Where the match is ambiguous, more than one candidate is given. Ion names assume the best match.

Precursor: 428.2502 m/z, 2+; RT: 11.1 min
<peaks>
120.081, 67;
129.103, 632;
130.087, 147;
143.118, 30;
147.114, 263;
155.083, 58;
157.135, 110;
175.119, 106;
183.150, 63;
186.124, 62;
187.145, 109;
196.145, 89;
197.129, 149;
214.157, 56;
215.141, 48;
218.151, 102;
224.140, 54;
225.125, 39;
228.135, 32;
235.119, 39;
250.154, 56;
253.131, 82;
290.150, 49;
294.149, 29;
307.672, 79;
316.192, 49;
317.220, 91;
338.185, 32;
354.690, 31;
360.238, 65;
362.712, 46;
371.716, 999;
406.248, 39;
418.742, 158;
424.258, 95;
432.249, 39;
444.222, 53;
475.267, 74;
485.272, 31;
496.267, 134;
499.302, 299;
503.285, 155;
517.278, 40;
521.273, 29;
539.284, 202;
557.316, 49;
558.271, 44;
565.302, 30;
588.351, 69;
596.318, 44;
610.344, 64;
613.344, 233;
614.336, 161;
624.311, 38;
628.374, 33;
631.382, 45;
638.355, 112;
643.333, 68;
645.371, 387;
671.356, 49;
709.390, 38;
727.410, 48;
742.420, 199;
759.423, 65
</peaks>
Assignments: y1 +K at 147.114; y2 +A at 218.151; y3 +V at 317.220; y4 +D at 432.249; y5 +A at 503.285; y6 +K at 631.382; y6²⁺ at 316.192; b2 +[Gln->pyro-Glu]-QL at 225.125; b4 +KA at 424.258; b5 +D at 539.284; b6 +V at 638.355; b7 +A at 709.390; y1-H2O at 129.103; y1-NH3 at 130.087; y5-H2O at 485.272; b4-H2O at 406.248; b5-H2O at 521.273; a2 at 197.129
Putative IDs:
1. [Gln->pyro-Glu]-QLKADVAK, very likely, 90%
Modified residues: cyclisation to pyroglutamate on the N-terminus
Elemental formula: C38H66N10O12
Error: -0.4 ppm
Bond coverage: 6 of 7
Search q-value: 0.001
Protein: Uncharacterized protein (C3Y92_18260, A0A4P6HQT2)

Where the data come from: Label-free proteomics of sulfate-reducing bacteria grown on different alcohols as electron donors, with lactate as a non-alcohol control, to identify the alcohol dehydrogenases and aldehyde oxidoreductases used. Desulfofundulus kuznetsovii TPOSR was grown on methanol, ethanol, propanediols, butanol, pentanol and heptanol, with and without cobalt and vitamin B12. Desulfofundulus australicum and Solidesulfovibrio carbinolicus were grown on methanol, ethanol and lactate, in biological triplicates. Sample details: material: cells; genotype: wild type; treatment: electron donor: ethanol; dose: 20 mM; medium: sulfate basal medium with cobalt and vitamin B12; time: mid-exponential phase. The digesting enzyme was trypsin. Measured on Orbitrap Exploris 480 (HCD).